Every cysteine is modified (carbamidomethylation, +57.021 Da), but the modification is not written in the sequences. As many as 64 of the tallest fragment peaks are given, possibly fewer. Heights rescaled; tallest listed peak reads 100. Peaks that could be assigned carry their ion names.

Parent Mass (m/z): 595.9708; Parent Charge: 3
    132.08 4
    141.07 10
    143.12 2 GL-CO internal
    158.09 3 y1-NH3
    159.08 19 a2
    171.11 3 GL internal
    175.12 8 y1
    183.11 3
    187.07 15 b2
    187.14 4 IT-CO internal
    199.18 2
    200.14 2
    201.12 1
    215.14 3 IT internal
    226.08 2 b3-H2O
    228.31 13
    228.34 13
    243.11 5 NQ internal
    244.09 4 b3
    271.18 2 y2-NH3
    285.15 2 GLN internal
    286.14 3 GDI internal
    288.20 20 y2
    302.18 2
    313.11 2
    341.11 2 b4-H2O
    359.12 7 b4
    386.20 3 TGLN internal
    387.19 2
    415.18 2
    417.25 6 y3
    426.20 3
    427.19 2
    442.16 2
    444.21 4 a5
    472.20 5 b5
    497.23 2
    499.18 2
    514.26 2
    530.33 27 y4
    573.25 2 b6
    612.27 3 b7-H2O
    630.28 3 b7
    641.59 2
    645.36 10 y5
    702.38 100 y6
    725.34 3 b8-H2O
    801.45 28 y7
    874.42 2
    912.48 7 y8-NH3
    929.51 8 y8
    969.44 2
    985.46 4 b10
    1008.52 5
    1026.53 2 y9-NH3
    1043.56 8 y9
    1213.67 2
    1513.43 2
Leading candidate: GEGDITGLNQVGDIELR
How sure: confident
Runners-up: none in contention
Modified residues: none; Molecular formula: C74H124N22O29; Error: +0.1 ppm; Matched intensity: 80%; Cleavages seen: 15 of 16; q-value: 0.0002; Organism: Kingella kingae; Observed mass: 1784.891 Da

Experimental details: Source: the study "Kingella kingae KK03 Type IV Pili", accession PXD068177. Organism: Kingella kingae PYKK081. Sample details: strain: KK03; genotype: wild type; material: purified type IV pili; medium: chocolate agar. Digestion enzyme: trypsin. Acquisition instrument: Orbitrap Exploris 480.